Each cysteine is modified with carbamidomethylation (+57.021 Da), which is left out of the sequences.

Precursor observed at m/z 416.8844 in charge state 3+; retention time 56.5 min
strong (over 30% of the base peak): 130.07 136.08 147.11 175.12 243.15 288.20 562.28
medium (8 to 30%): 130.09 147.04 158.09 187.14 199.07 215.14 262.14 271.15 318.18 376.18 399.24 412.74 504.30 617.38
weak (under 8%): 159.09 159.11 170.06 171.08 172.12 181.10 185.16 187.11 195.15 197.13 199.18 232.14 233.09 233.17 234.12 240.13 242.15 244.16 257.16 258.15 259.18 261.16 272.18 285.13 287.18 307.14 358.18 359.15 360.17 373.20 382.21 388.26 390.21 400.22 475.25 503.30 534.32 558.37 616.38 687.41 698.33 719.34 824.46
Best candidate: YNFHEGILQK
Probability correct: 99%
PTMs: none | Molecular formula: C58H85N15O16 | Calculated mass: 1247.6299 Da
What each peak is: y1-NH3 at 130.09, imm(Y) at 136.08, y1 at 147.11, y2-NH3 at 258.15, y3 at 388.26, y7^2+ at 412.74, y6 at 687.41, y7 at 824.46

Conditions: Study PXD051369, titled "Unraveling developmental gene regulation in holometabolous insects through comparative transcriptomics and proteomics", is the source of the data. Sample species: Bombyx mori. Sample conditions: material: whole animal; time: pupa, day 3 post-pupation; stage: pupa. Digestion enzyme: trypsin. Fragmentation: HCD; instrument: Orbitrap Exploris 480.